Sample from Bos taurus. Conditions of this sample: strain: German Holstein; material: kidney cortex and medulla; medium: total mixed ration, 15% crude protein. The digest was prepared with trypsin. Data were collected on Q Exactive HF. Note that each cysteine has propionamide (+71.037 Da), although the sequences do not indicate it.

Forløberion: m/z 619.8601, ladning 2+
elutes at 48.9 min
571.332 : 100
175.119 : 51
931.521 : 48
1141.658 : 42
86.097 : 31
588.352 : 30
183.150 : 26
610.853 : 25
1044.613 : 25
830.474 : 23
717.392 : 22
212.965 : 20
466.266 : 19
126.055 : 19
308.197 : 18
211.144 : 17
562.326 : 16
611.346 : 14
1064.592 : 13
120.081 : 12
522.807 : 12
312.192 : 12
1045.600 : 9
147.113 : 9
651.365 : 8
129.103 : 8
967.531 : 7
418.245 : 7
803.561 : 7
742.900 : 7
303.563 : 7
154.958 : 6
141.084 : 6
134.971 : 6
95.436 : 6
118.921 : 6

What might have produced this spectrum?
- PPLTLEGIKDR, probability 99%

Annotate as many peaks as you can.
Imm-L/I at 86.097, y1 at 175.119, internal-PL-CO at 183.150, internal-PL at 211.144, b3 at 308.197, internal-PLT at 312.192, y3 at 418.245, y8²⁺ at 466.266, y9²⁺ at 522.807, y10-H2O²⁺ at 562.326, y10²⁺ at 571.332, y5 at 588.352, precursor-H2O²⁺ at 610.853, precursor-NH3²⁺ at 611.346, b6 at 651.365, y6 at 717.392, y7 at 830.474, y8 at 931.521, y9 at 1044.613, b10 at 1064.592, y10 at 1141.658

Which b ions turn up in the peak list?
b3, b6 and b10.

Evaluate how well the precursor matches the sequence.
The deviation from the calculated m/z of 619.8588 is +2.1 ppm.